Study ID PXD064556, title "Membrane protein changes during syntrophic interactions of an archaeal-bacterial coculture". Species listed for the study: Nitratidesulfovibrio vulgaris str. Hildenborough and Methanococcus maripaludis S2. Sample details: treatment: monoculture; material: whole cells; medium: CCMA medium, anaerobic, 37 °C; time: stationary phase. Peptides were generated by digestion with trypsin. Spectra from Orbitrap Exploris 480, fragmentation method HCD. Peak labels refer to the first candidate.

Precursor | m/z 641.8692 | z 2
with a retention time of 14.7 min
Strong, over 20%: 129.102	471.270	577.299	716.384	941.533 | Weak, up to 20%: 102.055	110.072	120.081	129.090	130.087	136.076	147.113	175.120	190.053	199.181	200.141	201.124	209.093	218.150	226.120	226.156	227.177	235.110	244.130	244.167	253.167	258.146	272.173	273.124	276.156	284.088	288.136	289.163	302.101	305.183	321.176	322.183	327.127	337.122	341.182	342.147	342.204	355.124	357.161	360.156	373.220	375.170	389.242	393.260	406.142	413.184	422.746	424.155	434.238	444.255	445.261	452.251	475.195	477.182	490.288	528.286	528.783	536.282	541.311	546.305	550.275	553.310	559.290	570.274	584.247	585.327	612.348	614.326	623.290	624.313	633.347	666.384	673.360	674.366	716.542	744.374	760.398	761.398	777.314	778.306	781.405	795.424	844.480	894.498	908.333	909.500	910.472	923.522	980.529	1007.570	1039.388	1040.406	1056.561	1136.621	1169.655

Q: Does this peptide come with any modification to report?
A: None to report.

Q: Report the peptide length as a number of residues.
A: Residues: 11.

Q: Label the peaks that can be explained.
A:
147.113 y1 +K
276.156 y2 +E
389.242 y3 +I
490.288 y4 +T
716.384 y6 +PE
844.480 y7 +K
422.746 y7++
941.533 y8 +P
471.270 y8++
1056.561 y9 +D
528.783 y9++
1169.655 y10 +L
585.327 y10++
227.177 b2 +IL
342.204 b3 +D
894.498 b8
1007.570 b9 +I
1136.621 b10 +E
129.102 y1-H2O
130.087 y1-NH3
258.146 y2-H2O
923.522 y8-H2O
199.181 a2
341.182 internal DPK
452.251 internal PKPE
666.384 internal PKPETI
102.055 imm(E)

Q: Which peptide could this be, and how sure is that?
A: ILDPKPETIEK
Match confidence: 99%
Could also be: none
Likely interfering peptide: EGDAFSQTATPR [z=2] - y1 175.120, y2 272.173, b3 302.101, y3 373.220, y4 444.255, y6 673.360, y7 760.398